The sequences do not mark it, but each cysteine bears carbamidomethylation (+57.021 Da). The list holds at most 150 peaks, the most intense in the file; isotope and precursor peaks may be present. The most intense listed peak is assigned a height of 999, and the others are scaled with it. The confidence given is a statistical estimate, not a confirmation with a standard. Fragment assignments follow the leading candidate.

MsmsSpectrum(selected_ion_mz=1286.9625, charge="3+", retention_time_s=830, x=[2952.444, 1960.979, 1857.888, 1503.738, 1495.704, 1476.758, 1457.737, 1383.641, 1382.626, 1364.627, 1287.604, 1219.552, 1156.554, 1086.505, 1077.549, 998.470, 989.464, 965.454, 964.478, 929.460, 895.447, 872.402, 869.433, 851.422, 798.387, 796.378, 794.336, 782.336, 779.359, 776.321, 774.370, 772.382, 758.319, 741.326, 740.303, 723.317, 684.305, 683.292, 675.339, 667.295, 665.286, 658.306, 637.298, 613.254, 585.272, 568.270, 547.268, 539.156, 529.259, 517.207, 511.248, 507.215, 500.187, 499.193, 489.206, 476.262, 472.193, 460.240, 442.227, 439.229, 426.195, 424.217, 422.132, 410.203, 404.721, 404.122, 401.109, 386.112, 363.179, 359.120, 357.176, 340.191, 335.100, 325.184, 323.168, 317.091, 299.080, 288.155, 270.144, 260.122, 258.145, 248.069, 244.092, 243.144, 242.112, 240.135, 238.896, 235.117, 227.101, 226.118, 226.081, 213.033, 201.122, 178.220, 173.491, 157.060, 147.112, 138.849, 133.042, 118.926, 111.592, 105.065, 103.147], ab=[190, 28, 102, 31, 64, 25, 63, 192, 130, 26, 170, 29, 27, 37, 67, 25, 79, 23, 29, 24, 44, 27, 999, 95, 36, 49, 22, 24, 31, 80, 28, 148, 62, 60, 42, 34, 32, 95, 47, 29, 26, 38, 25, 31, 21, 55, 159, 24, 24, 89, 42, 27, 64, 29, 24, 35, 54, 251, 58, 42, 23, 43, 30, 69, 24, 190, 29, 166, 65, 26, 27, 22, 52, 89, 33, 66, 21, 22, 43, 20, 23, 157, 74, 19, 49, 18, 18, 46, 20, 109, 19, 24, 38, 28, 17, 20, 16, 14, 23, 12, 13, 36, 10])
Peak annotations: [(147.112, "y1"), (363.179, "y3"), (460.240, "y4"), (547.268, "y5"), (675.339, "y6"), (772.382, "y7"), (869.433, "y8"), (998.470, "y9"), (1156.554, "y11"), (1382.626, "y13"), (1495.704, "y14"), (1857.888, "y17"), (929.460, "y17(2+)"), (2952.444, "y27"), (1476.758, "y27(2+)"), (248.069, "b2"), (335.100, "b3"), (422.132, "b4"), (794.336, "b8"), (258.145, "y2-H2O"), (442.227, "y4-H2O"), (529.259, "y5-H2O"), (658.306, "y6-NH3"), (851.422, "y8-H2O"), (1364.627, "y13-H2O"), (872.402, "y16-NH3(2+)"), (317.091, "b3-H2O"), (404.122, "b4-H2O"), (517.207, "b5-H2O"), (776.321, "b8-H2O"), (201.122, "internal SI"), (226.081, "internal NE-H2O"), (226.118, "internal PQ"), (227.101, "internal PE"), (235.117, "internal PH"), (242.112, "internal STA-H2O"), (244.092, "internal NE"), (260.122, "internal STA"), (270.144, "internal SSI-H2O"), (288.155, "internal SSI"), (323.168, "internal PPQ"), (325.184, "internal PQV"), (359.120, "internal NED"), (410.203, "internal PPQS"), (439.229, "internal PQVN"), (476.262, "internal LPHQ"), (568.270, "internal PQVNE"), (683.292, "internal PQVNED"), (133.042, "C(cam) immonium"), (1383.641, "y13 isotope")]
Proposed sequence: SCSSISTALPQVNEDLVSLPHQLPEASEPPQSPSEK [fairly confident]
Formula: C164H264N44O61S
Calculated mass: 3857.8629 Da
Cleavages seen: 17 of 35
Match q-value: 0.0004
Observed mass: 3857.866 Da
Order not fixed by the main ion series: S1-C2, I5-A8, P10-L19, P20-Q22, P24-E25, A26-S27, S34-E35

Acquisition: Proteins were proteolysed with trypsin. Instrument used: Orbitrap Fusion Lumos.